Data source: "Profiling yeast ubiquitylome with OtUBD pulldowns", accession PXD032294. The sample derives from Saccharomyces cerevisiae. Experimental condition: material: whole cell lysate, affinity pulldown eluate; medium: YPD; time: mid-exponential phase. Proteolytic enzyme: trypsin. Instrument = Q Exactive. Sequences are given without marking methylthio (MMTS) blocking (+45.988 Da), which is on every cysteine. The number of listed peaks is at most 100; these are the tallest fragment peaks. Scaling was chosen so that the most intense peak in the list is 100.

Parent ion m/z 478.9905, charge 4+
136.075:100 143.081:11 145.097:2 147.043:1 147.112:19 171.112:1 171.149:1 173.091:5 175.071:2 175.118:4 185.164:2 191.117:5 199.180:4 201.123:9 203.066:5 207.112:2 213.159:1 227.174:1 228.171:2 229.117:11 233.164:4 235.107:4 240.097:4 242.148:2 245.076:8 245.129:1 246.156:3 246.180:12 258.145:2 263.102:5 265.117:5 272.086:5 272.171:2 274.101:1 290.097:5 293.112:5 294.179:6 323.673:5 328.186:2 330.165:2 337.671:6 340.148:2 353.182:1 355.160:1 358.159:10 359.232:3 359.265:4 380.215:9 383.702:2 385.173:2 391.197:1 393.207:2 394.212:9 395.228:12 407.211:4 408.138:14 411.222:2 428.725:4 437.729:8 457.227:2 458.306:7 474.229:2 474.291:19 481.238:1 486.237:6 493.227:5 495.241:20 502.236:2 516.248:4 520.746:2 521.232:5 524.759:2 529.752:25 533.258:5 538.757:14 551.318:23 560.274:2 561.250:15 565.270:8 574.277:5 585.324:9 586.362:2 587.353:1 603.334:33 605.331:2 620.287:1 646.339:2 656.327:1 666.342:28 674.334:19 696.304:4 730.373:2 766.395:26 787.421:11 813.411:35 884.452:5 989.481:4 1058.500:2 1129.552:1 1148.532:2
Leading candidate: ATNHHLLSDSAYEDLVK, high, 99%
Modifications: none
Monoisotopic mass: 1911.9327 Da
Precursor error: +0.1 ppm
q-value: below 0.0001
Species: Saccharomyces cerevisiae
Order taken from the database: A1-T2, N3-H5
Assigned peaks: 136.075 is immonium Y, 145.097 is a2, 147.112 is y1, 173.091 is b2, 175.071 is int SD-CO, 185.164 is int LV-CO, 199.180 is int LL-CO, 201.123 is int LS, 203.066 is int SD, 207.112 is int AY-CO, 213.159 is int LV, 227.174 is int LL, 228.171 is y2-H2O, 229.117 is int DL, 235.107 is int AY, 245.076 is int ED, 246.180 is y2, 265.117 is int YE-CO, 272.086 is int SDS-H2O, 274.101 is int DSA, 290.097 is int SDS, 293.112 is int YE, 328.186 is int DLV, 337.671 is b6²⁺, 340.148 is int EDL-H2O, 358.159 is int EDL, 359.265 is y3, 383.702 is y6²⁺, 394.212 is b7²⁺, 408.138 is int YED, 428.725 is b8-H2O²⁺, 437.729 is b8²⁺, 457.227 is int EDLV, 474.291 is y4, 486.237 is b9-H2O²⁺, 495.241 is b9²⁺, 529.752 is b10-H2O²⁺, 533.258 is a5, 538.757 is b10²⁺, 561.250 is b5, 565.270 is b11-H2O²⁺, 574.277 is b11²⁺, 585.324 is y5-H2O, 603.334 is y5, 646.339 is a6, 656.327 is b6-H2O, 674.334 is b6, 766.395 is y6, 787.421 is b7, 989.481 is b9, 1058.500 is b10-H2O